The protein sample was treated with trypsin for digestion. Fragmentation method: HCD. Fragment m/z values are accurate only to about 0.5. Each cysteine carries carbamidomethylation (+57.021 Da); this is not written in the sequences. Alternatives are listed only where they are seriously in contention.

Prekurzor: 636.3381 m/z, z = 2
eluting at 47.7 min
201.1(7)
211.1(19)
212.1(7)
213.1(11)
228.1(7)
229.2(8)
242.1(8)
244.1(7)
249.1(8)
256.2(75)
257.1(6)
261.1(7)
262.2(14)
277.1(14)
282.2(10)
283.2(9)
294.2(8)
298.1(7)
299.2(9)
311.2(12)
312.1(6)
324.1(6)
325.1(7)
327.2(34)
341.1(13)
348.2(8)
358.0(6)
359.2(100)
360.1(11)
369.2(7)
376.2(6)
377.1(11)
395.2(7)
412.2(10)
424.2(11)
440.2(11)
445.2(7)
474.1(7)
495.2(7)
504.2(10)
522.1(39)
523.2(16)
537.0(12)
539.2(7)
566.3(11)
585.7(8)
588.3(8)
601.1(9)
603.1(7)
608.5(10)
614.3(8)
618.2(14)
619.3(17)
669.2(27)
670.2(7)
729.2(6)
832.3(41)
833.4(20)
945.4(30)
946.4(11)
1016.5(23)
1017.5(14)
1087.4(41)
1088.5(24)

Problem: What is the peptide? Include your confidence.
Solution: ALAALYFYPDK (99%)

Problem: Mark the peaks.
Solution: 262.2 is y2 | 359.2 is y3 | 522.1 is y4 | 669.2 is y5 | 832.3 is y6 | 945.4 is y7 | 1016.5 is y8 | 1087.4 is y9 | 256.2 is b3 | 327.2 is b4 | 440.2 is b5 | 244.1 is y2-H2O | 341.1 is y3-H2O | 504.2 is y4-H2O | 228.1 is a3 | 299.2 is a4 | 412.2 is a5 | 360.1 is y3 isotope | 523.2 is y4 isotope | 670.2 is y5 isotope | 833.4 is y6 isotope | 946.4 is y7 isotope | 1017.5 is y8 isotope | 1088.5 is y9 isotope

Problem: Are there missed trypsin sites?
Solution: There are none.